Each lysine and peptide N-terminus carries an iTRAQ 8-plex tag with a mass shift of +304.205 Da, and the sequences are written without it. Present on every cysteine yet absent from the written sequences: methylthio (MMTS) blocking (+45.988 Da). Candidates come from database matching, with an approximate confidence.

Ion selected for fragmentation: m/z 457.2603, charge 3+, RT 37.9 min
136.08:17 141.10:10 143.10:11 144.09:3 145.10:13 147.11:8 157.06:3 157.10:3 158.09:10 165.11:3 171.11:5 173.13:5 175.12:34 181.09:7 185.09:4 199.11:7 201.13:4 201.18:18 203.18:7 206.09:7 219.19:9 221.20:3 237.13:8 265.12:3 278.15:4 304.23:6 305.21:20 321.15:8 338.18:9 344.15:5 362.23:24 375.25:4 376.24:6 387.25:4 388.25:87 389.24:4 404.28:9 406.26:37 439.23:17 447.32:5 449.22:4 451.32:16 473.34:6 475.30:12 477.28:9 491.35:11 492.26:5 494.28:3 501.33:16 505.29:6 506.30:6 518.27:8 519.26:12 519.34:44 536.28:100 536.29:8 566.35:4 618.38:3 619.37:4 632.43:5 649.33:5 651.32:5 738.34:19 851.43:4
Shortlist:
1. TLLSDPTYR: secure, 99%
PTMs: only the fixed ones | Formula: C54[13C]7H100N15[15N]O19 | Monoisotopic mass: 1368.7556 Da | Precursor mass error: +2.5 ppm | Share of listed intensity explained: 51% | Cleavages seen: 8 of 8 | Taxon: Homo sapiens | Neutral mass: 1368.759 Da | Order taken from the database: none
Identified fragments: y1 175.12, y2 338.18, y3 439.23, y4 536.28, y5 651.32, y6 738.34, y7 851.43, b1 406.26, b2 519.34, b3 632.43, y1-NH3 158.09, y2-NH3 321.15, y4-H2O 518.27, y4-NH3 519.26, b2-H2O 501.33, a2 491.35, int(LS-CO) 173.13, int(LS) 201.13, int(TY) 265.12, imm. Y 136.08, intact tag 305.21

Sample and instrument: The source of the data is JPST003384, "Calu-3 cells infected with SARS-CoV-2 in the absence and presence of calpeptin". The specimen is from Homo sapiens. Sample details: strain: Calu-3; material: cells. Protein digestion was performed with trypsin. Which instrument? TripleTOF 5600.